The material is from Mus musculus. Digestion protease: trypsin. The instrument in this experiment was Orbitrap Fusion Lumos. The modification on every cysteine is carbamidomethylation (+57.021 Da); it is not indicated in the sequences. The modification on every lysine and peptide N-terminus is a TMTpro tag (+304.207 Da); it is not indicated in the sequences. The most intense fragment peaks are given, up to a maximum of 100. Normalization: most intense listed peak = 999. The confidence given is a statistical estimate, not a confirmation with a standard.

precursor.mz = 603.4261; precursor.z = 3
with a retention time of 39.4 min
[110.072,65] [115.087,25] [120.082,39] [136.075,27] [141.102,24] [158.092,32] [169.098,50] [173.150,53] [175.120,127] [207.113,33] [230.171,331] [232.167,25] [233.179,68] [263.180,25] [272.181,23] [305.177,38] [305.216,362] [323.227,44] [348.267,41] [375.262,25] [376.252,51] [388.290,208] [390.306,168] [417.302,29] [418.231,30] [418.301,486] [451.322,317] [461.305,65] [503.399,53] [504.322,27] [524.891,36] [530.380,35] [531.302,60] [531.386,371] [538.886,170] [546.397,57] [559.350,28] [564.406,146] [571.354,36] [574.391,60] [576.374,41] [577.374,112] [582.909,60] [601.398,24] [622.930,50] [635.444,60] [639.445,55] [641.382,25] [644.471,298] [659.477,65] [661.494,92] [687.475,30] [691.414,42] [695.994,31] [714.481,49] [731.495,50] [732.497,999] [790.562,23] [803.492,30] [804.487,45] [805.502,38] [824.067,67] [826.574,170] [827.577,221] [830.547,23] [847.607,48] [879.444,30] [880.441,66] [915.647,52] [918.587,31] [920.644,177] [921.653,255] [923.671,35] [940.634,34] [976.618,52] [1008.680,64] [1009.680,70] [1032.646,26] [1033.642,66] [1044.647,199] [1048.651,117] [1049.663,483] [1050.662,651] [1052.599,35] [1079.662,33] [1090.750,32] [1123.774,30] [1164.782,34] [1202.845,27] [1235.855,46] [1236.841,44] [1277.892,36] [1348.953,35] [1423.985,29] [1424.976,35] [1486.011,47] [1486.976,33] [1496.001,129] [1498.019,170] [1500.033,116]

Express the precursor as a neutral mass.
1807.256 Da. Working: subtract the proton mass 1.00728 from the m/z, then multiply by 3.

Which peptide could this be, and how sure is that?
1. LILKPAIK	high

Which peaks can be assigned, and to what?
tag ion 305.216
a1 390.306
b1 418.301
y1 451.322
b4-NH3++ 530.380
b2 531.386
b4++ 538.886
y2-H2O 546.397
y2 564.406
y5-NH3++ 574.391
y5++ 582.909
int. KPA 601.398
b6++ 622.930
y3 635.444
y6++ 639.445
b3 644.471
int. ILK 659.477
y7-NH3++ 687.475
y7++ 695.994
y4 732.497
y5 1164.782
y6 1277.892

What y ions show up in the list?
y1, y2, y3, y4, y5, y6 and y7.

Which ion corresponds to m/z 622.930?
m/z 622.930 corresponds to b6++, i.e. the first 6 residues (LILKPA), charge 2+.

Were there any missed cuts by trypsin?
Zero missed sites.

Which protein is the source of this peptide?
Microtubule-associated protein 2 (Map2, P20357), residues 1490 to 1497.